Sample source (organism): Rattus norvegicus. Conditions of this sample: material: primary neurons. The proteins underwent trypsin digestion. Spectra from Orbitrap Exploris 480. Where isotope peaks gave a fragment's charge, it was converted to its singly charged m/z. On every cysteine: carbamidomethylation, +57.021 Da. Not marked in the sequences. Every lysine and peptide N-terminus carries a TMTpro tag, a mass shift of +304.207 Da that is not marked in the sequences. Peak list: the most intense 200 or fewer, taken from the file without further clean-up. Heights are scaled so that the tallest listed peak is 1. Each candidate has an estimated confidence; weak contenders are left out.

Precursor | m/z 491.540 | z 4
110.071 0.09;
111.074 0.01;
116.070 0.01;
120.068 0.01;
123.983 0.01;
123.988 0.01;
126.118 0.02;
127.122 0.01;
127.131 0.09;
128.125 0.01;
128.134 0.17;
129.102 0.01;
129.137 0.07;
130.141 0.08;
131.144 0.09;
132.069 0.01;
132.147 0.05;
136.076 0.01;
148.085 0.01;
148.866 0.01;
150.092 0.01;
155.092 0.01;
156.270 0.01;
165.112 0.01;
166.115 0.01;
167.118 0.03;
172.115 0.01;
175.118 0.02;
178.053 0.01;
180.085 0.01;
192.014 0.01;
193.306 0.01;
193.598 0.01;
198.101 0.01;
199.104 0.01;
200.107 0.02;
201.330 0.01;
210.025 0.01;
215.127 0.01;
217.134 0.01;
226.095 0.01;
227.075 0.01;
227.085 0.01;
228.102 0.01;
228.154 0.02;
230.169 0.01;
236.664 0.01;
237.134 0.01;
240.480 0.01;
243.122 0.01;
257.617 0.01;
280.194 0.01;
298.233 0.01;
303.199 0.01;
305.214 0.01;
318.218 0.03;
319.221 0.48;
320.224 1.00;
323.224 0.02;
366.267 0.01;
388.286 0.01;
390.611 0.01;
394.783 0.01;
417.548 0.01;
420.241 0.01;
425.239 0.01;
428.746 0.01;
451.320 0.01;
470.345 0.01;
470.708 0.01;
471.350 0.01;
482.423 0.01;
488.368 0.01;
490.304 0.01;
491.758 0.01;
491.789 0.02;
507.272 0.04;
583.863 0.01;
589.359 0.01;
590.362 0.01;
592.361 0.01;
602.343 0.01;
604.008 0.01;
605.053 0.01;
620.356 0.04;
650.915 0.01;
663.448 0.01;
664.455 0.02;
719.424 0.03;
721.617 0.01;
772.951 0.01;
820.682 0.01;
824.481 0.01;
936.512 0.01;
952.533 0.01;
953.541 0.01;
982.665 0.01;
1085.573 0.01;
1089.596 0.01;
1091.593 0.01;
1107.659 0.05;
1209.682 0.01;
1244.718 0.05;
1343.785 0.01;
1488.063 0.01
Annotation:
175.118: y1 +R
1107.659: y7
1244.718: y8 +H
1343.785: y9 +V
420.241: b1 +D
507.272: b2 +S
620.356: b3 +I
719.424: b4 +V
428.746: b5(2+) +H
602.343: b3-H2O
592.361: a3
110.071: Imm-H
305.214: cleaved tag
126.118: reporter ion
127.122: reporter ion
127.131: reporter ion
128.125: reporter ion
128.134: reporter ion
129.137: reporter ion
130.141: reporter ion
131.144: reporter ion
132.147: reporter ion
111.074: Imm-H 13C
Proposed sequence: DSIVHQAGMLKR, confident, 99%
Modifications: only the fixed ones; Molecular formula: C73[13C]14H149N21[15N]4O23S; Calculated monoisotopic mass: 1962.1330 Da; Cleavages seen: 6 of 11; Precursor neutral mass: 1962.131 Da; Residues the ladder does not order: Q6-K11